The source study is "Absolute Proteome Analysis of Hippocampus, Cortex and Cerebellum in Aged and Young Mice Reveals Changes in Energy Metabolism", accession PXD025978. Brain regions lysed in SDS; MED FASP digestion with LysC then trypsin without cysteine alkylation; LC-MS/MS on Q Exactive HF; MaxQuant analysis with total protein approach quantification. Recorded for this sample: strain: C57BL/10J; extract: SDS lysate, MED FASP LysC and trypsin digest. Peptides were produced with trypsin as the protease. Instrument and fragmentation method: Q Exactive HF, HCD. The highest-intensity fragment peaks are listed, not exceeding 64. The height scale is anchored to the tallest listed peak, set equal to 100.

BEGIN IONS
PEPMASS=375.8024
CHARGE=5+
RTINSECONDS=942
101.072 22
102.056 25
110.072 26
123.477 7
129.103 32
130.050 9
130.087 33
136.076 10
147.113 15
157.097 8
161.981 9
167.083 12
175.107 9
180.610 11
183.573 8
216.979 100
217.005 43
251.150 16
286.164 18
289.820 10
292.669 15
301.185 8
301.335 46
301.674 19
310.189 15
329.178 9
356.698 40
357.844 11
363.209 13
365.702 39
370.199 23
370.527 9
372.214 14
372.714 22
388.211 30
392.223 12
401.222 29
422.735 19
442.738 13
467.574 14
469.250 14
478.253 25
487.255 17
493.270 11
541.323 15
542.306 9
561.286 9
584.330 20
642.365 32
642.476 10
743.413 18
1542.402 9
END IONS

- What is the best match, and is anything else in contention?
  HIHITQATETTTTRHK 0.99

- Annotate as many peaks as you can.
  356.698 b6-18^2, 365.702 b6^2, 130.087 y1-17, 129.103 y1-18, 642.365 y5, 388.211 b3, 401.222 b7^2, 110.072 immonium H, 478.253 y8-18^2, 102.056 immonium E, 370.199 b3-18, 101.072 immonium Q, 584.330 b5-18, 422.735 y7^2, 301.674 b5^2, 743.413 y6, 487.255 y8^2, 251.150 b2, 292.669 b5-18^2, 147.113 y1, 541.323 y4, 372.214 y6^2, 363.209 y6-18^2, 442.738 b8-18^2